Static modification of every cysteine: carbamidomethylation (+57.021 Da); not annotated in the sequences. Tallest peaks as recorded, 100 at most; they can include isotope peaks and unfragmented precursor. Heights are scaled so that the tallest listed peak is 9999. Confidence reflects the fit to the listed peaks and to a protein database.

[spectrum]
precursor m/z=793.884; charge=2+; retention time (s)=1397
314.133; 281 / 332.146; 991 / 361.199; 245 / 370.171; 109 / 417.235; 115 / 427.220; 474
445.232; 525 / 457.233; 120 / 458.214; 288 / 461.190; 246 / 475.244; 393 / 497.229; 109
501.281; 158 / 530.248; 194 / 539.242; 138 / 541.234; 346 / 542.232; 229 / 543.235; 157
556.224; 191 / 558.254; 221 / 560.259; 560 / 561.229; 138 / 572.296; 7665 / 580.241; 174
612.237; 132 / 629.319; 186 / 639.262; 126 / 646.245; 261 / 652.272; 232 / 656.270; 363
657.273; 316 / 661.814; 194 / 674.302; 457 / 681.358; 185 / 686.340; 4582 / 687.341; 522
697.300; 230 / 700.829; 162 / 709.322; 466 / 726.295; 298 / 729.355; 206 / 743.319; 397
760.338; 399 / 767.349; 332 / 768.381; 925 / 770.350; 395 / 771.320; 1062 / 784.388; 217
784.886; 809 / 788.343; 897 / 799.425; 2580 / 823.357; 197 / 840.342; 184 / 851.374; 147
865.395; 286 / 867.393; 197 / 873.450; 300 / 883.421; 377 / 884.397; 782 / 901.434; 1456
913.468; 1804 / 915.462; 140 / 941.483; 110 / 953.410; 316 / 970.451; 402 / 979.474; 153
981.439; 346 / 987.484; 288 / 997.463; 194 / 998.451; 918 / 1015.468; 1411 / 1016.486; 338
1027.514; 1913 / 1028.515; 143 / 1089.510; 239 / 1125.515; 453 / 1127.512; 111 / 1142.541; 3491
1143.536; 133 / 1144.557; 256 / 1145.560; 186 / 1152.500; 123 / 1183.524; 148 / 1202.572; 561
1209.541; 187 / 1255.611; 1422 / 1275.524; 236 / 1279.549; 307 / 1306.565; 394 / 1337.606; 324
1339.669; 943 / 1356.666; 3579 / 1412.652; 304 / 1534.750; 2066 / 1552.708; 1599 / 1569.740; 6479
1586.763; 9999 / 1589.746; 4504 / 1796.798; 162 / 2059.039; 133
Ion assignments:
361.20: y2
475.24: y3
572.30: y4
686.34: y5
799.43: y6
913.47: y7
457.23: y7++
1027.51: y8
1142.54: y9
1255.61: y10
1356.67: y11
332.15: b3
445.23: b4
560.26: b5
674.30: b6
788.34: b7
901.43: b8
1015.47: b9
1412.65: b12
458.21: y3-NH3
1125.52: y9-NH3
314.13: b3-H2O
427.22: b4-H2O
771.32: b7-NH3
883.42: b8-H2O
884.40: b8-NH3
997.46: b9-H2O
998.45: b9-NH3
1209.54: b11-NH3
417.24: a4
987.48: a9
784.89: p-H2O++
1586.76: p
687.34: y5 isotope
1028.52: y8 isotope
1143.54: y9 isotope
Top hit: TETIDNNLNPNWR
ID confidence: 99%
Other contenders: nothing close
Calculated mass: 1585.7485 Da; Explained intensity: 63%; Observed mass: 1585.753 Da; Stretches of unproven order: T1-E2

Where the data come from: The material is from Phytophthora nicotianae. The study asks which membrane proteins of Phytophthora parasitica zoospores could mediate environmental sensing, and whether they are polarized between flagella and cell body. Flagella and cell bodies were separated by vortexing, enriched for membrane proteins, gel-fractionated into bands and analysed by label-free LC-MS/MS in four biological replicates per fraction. Protein digestion was performed with trypsin. Instrument used: timsTOF Pro.